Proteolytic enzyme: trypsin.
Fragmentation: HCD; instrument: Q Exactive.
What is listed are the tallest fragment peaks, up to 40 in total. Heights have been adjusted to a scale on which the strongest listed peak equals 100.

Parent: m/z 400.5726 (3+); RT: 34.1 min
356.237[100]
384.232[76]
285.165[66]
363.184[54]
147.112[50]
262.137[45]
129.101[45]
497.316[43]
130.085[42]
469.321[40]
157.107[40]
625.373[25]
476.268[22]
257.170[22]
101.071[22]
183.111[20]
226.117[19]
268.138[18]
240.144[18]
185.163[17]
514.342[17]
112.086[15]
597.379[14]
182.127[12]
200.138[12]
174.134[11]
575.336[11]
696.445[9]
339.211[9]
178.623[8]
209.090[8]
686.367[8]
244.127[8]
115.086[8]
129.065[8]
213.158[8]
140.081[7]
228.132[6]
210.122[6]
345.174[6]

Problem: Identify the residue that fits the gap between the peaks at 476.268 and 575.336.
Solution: A residue mass of 99.068, that of valine (V), matches the observed gap of 99.068.

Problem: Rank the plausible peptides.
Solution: RQVLQVITDK
ID confidence: 99%

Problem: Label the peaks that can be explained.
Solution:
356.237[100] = a3
384.232[76] = b3
285.165[66] = b2
363.184[54] = y3
147.112[50] = y1
262.137[45] = y2
129.101[45] = y1-H2O
497.316[43] = b4
130.085[42] = y1-NH3
469.321[40] = a4
157.107[40] = none
625.373[25] = b5
476.268[22] = y4
257.170[22] = a2
101.071[22] = immonium Q
183.111[20] = none
226.117[19] = none
268.138[18] = b2-NH3
240.144[18] = none
185.163[17] = int VL-CO
514.342[17] = none
112.086[15] = immonium R-NH3
597.379[14] = a5
182.127[12] = none
200.138[12] = int QV-CO
174.134[11] = none
575.336[11] = y5
696.445[9] = none
339.211[9] = none
178.623[8] = none
209.090[8] = none
686.367[8] = y6-NH3
244.127[8] = y2-H2O
115.086[8] = none
129.065[8] = none
213.158[8] = int VL
140.081[7] = none
228.132[6] = int QV
210.122[6] = none
345.174[6] = y3-H2O

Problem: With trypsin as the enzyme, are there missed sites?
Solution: Missed sites: 1, after R1.

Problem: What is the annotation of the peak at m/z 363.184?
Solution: m/z 363.184 is assigned as y3, that is, the last 3 residues (TDK), charge 1+.

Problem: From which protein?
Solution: Large ribosomal subunit protein bL17 (rplQ, O86775), residues 64 to 73.